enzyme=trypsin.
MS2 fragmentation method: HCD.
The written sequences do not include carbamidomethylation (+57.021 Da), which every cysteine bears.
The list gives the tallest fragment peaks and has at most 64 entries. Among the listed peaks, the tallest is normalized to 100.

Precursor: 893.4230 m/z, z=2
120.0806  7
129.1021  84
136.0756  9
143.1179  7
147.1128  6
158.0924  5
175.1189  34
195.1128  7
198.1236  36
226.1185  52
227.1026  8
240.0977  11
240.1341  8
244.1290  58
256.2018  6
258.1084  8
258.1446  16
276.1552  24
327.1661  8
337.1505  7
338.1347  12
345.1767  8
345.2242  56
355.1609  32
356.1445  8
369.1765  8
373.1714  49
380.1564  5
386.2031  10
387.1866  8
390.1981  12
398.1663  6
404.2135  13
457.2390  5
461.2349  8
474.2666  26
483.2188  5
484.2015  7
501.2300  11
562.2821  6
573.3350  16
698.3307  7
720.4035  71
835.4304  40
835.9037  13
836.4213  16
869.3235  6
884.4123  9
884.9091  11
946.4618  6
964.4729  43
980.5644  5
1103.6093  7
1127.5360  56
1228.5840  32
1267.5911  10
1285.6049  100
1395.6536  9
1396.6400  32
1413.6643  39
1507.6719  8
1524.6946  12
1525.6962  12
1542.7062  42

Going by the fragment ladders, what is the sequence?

Charge 2+ and m/z 893.4230 put the neutral mass of the precursor at 1784.831 Da.

y-ion series, C-terminus onward, starting at 19.018 (water plus a proton):
y1 175.1189: +156.1011 = R
y3 345.2242: +170.1053 = a mass that would fit A + V, or G + L/I
y4 474.2666: +129.0424 = E
y5 573.3350: +99.0684 = V
y6 720.4035: +147.0685 = F
y7 835.4304: +115.0269 = D
y8 964.4729: +129.0425 = E
y9 1127.5360: +163.0631 = Y
y10 1228.5840: +101.0480 = T
y11 1285.6049: +57.0209 = G
y12 1413.6643: +128.0594 = Q
y13 1542.7062: +129.0419 = E
Spacing between the final y ion and MH+: 243.13 = a mass that would fit D + K, or R + S

b series, read from the N-terminus, starting from a proton (1.007):
b2 244.1290: +243.1217 = a mass that would fit D + K, or R + S
b3 373.1714: +129.0424 = E
b4 501.2300: +128.0586 = Q

Reading, N- to C-terminus: <243.1217>EQGTYEDFVE<170.1053>R (unresolved stretches are given as masses).

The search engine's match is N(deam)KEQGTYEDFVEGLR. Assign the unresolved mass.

- N(deam)K: calculated 243.122, observed 243.1217
- GL: calculated 170.106, observed 170.1053
Total: 1784.822 Da calculated, 1784.831 Da from the precursor.

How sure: 99%
Explained peaks: 120.0806 is immonium F, 136.0756 is immonium Y, 158.0924 is y1-17, 175.1189 is y1, 226.1185 is b2-18, 227.1026 is b2-17, 240.0977 is int(EQ-18), 240.1341 is int(KE-18), 244.1290 is b2, 258.1084 is int(EQ), 258.1446 is int(KE), 345.1767 is a3, 345.2242 is y3, 355.1609 is b3-18, 356.1445 is b3-17, 373.1714 is b3, 386.2031 is int(KEQ), 457.2390 is y4-17, 474.2666 is y4, 483.2188 is b4-18, 484.2015 is b4-17, 501.2300 is b4, 573.3350 is y5, 698.3307 is y12-18(2+), 720.4035 is y6, 835.4304 is y7, 835.9037 is y14(2+), 884.4123 is precursor-18(2+), 884.9091 is precursor-17(2+), 946.4618 is y8-18, 964.4729 is y8, 1127.5360 is y9, 1228.5840 is y10, 1267.5911 is y11-18, 1285.6049 is y11, 1395.6536 is y12-18, 1396.6400 is y12-17, 1413.6643 is y12, 1524.6946 is y13-18, 1525.6962 is y13-18 iso1, 1542.7062 is y13